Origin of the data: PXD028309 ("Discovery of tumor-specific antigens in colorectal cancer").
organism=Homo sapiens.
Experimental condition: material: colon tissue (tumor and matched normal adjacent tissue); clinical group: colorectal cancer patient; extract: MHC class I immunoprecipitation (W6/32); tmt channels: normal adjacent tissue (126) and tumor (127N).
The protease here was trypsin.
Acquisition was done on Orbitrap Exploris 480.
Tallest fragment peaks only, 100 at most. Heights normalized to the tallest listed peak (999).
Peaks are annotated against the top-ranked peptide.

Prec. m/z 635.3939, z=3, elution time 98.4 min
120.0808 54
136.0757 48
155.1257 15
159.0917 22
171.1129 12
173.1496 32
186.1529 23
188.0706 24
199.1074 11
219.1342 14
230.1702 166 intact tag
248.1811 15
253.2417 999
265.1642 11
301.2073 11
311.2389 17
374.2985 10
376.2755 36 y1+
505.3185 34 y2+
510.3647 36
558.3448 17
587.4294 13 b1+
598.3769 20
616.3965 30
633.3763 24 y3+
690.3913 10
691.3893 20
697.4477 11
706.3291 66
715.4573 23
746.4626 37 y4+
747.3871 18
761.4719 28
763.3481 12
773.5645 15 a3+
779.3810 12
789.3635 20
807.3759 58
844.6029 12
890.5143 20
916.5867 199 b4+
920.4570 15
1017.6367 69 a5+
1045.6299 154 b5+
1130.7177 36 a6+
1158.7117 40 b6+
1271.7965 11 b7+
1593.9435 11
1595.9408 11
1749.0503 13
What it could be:
- (tmt)-K(tmt)TLDEILQEK(tmt)	confident
Mods: a TMT 6/10/11-plex tag on the N-terminus, a TMT 6/10/11-plex tag on K1 and a TMT 6/10/11-plex tag on K10; Elemental formula: C77[13C]12H153N16[15N]3O25; Precursor error: +0.0 ppm; Measured neutral mass: 1903.160 Da; Peptide ends: one end was not made by the enzyme